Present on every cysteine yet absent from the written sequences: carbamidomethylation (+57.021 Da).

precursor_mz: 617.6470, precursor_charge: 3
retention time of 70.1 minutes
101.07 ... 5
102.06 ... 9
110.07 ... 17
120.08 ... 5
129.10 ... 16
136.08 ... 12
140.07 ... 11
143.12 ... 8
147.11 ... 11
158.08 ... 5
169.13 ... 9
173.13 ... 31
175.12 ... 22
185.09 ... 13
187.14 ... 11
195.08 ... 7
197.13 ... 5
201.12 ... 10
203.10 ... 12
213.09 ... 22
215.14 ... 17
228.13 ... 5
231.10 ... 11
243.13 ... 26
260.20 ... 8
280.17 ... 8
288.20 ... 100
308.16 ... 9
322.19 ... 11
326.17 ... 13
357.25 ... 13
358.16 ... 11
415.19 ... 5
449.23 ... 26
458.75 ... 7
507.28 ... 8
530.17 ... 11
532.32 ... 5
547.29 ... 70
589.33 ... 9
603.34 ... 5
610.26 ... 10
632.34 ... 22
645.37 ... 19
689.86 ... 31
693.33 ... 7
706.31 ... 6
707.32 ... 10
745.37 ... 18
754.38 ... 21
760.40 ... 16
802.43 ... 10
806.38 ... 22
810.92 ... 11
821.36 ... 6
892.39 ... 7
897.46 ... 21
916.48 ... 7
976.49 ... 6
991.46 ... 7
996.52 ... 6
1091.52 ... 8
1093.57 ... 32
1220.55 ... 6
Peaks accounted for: [(175.12, "y(1)"), (288.20, "y(2)"), (645.37, "y(6)"), (760.40, "y(7)"), (897.46, "y(8)"), (449.23, "y(8)++"), (996.52, "y(9)"), (1093.57, "y(10)"), (547.29, "y(10)++"), (632.34, "y(12)++"), (689.86, "y(13)++"), (754.38, "y(14)++"), (810.92, "y(15)++"), (231.10, "b(2)"), (745.37, "y(14)-H2O++"), (213.09, "b(2)-H2O"), (326.17, "b(3)-H2O"), (102.06, "a(1)"), (203.10, "a(2)"), (169.13, "int. PV-CO"), (187.14, "int. TL-CO"), (197.13, "int. PV"), (215.14, "int. TL"), (243.13, "int. LE"), (358.16, "int. LED"), (110.07, "imm H")]
Candidate sequences:
1. ETLEDGLPVHDGKGDIR: near certain
Monoisotopic mass: 1849.9170 Da | Mass error: +1.2 ppm | Bonds covered: 11 of 16 | Protein's organism: Mus musculus | Observed mass: 1849.919 Da | Order not shown by the fragments: E1-T2, G6-L7, G12-D15

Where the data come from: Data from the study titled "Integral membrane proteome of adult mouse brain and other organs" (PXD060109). The origin of the sample is Mus musculus. Conditions of this sample: genotype: wild type; material: spleen; extract: integral membrane fraction (carbonate-extracted); time: adult. Proteins were subjected to digestion with trypsin.